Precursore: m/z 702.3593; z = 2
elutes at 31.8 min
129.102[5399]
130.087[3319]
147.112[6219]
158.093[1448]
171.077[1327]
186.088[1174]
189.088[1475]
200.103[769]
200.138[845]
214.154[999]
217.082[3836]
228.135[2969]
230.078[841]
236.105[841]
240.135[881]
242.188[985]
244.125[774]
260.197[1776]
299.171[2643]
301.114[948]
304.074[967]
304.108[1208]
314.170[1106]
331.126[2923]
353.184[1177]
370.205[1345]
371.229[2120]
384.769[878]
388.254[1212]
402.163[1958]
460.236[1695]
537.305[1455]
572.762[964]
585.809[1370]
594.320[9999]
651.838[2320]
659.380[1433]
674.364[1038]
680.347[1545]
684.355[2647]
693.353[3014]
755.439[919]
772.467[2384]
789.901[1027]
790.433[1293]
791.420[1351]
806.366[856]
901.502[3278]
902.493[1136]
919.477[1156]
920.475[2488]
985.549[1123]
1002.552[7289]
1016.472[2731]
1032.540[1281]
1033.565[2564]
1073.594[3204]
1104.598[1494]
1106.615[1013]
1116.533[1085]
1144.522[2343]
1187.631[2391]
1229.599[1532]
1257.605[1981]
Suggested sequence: TDNATELRDQLK - 99%
Theoretical neutral mass: 1402.7052 Da; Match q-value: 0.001; Observed mass: 1402.704 Da; Specificity: one end was not made by the enzyme
Annotated peaks: y1-H2O (129.10); y1-NH3 (130.09); y1 (147.11); int(NA-CO) (158.09); int(NA) (186.09); a2 (189.09); b2 (217.08); int(DN) (230.08); y2-H2O (242.19); y2 (260.20); int(DNA) (301.11); b3 (331.13); y3-NH3 (371.23); y3 (388.25); b4 (402.16); y9(2+) (537.31); b10(2+) (572.76); y10-NH3(2+) (585.81); y10(2+) (594.32); y11(2+) (651.84); y5 (659.38); prec-H2O(2+) (693.35); y6-NH3 (755.44); y6 (772.47); y7 (901.50); y8-NH3 (985.55); y8 (1002.55); b9 (1016.47); y9 (1073.59); a10 (1116.53); b10 (1144.52); y10 (1187.63); b11 (1257.61)

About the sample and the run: Source species: Maribacter sp. MAR_2009_72. The study asks how particle-associated Maribacter strains degrade laminarin without a canonical polysaccharide utilization locus. Maribacter sp. MAR_2009_72 was grown on limiting casamino acids alone or with added laminarin, glucose or galactose, in triplicate cultures, and whole-cell proteomes were compared. Recorded for this sample: strain: MAR_2009_72 (DSM 29384); material: cells; medium: HaHa_100V with 0.3 g/L casamino acids; treatment: galactose; dose: 2 g/L; time: harvest at OD600 0.25. Proteolysis was carried out with trypsin. The mass spectrometer used was Q Exactive HF, with HCD as the fragmentation method.